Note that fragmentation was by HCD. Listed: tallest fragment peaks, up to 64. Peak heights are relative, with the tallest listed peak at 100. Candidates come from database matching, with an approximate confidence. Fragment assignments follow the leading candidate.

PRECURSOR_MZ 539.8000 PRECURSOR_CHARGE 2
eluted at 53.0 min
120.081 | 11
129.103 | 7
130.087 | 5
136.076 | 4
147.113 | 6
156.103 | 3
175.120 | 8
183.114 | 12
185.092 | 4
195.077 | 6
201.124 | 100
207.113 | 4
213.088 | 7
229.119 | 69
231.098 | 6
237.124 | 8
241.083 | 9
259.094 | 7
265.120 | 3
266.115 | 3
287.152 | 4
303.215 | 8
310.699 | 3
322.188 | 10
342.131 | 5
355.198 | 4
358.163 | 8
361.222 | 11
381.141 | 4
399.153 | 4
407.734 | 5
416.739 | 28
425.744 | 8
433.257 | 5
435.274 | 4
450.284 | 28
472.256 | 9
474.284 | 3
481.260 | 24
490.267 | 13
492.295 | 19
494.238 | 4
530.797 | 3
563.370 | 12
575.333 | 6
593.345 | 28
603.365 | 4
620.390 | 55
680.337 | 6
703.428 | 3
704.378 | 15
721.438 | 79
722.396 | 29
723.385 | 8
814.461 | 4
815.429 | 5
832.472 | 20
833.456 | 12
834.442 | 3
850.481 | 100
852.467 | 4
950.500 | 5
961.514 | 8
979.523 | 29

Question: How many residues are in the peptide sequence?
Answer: 9 amino acid residues.

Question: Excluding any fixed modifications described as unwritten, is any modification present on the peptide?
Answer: No, none.

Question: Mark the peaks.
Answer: 850.481 is y7, 201.124 is a2, 721.438 is y6, 229.119 is b2, 620.390 is y5, 979.523 is y8, 416.739 is y7-H2O++, 450.284 is y3, 481.260 is y8-H2O++, 832.472 is y7-H2O, 490.267 is y8++, 833.456 is y7-NH3, 563.370 is y4, 361.222 is y6++, 120.081 is F immonium, 241.083 is internal EE-H2O, 358.163 is b3, 425.744 is y7++, 961.514 is y8-H2O, 303.215 is y2, 213.088 is internal ET-H2O, 259.094 is internal EE, 129.103 is y1-H2O, 147.113 is y1, 231.098 is internal ET, 130.087 is y1-NH3, 433.257 is y3-NH3, 603.365 is y5-NH3, 530.797 is precursor-H2O++, 703.428 is y6-H2O, 310.699 is y5++, 474.284 is internal GLFR

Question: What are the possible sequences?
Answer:
1. VEETGLFRK (confidence 99%)

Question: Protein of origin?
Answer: Rho guanine nucleotide exchange factor 16 (ARHGEF16, Q5VV41), residues 511 to 519.

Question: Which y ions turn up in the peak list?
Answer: y1, y2, y3, y4, y5, y6, y7 and y8.

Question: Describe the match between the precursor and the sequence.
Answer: The deviation from the calculated m/z of 539.7982 is +3.3 ppm.